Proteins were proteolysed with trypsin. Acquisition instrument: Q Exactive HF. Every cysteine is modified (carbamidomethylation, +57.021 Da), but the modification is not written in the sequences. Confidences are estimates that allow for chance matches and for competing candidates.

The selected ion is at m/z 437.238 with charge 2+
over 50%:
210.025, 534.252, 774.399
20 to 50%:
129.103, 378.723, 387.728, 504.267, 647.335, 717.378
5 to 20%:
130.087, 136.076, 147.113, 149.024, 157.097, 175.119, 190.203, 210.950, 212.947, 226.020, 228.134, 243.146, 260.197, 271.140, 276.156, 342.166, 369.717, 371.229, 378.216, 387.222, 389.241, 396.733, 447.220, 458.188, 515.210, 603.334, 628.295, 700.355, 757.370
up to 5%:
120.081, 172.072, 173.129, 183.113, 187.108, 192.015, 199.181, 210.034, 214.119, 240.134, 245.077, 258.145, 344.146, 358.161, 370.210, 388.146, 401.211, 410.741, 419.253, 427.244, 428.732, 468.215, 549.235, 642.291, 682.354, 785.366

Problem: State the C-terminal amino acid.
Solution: Lysine (K)

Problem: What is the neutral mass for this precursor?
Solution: 872.461 Da, obtained as 2 × (m/z − 1.00728).

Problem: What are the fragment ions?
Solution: 129.103 -> a2; 130.087 -> y1-NH3; 147.113 -> y1; 157.097 -> b2; 172.072 -> internal GN; 214.119 -> internal NV; 243.146 -> a3; 245.077 -> internal DE; 260.197 -> y2; 271.140 -> b3; 344.146 -> internal VDE; 358.161 -> internal DEI; 370.210 -> b4; 371.229 -> y3-H2O; 389.241 -> y3; 458.188 -> internal NVDE; 504.267 -> y4; 603.334 -> y5; 700.355 -> y6-NH3; 717.378 -> y6; 757.370 -> y7-NH3; 774.399 -> y7

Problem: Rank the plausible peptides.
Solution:
1. VGNVDEIK, 0.99